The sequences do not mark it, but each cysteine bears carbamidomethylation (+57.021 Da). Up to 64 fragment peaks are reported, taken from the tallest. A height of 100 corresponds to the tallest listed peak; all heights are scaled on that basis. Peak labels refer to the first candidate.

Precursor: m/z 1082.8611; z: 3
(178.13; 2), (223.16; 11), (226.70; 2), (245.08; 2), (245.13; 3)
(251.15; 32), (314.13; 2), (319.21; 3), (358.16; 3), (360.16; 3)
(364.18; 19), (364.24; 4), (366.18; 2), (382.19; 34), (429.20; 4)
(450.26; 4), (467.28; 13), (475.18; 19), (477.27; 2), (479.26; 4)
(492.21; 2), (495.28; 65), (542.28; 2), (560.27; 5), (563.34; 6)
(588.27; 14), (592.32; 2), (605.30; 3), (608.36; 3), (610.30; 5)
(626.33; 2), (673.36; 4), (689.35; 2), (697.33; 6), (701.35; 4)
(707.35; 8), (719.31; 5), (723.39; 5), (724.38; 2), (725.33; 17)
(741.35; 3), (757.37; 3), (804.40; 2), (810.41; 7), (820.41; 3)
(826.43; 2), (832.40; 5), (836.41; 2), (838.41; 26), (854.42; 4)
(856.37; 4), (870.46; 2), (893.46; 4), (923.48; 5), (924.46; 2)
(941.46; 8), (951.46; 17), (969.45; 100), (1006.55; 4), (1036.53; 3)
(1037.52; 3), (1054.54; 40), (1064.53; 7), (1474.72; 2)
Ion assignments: nothing assigned
Top candidate: no reliable match

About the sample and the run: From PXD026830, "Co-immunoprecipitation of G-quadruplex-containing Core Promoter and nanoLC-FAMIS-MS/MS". Material from Homo sapiens was analysed. The study asks how G-quadruplex structures in core promoter DNA influence transcription by identifying nuclear proteins that bind a biotin-labeled G4-forming core promoter DNA. Pull-downs with HEK293T nuclear extract were done with or without the G4-stabilizing ligand TMPyP4 (20 µM). Recorded for this sample: strain: HEK293T; material: nuclear extract; extract: pull-down with biotinylated G4-containing core promoter DNA; treatment: vehicle (DMSO). Digest: trypsin. Spectra were acquired by HCD fragmentation; the instrument was Orbitrap Exploris 480.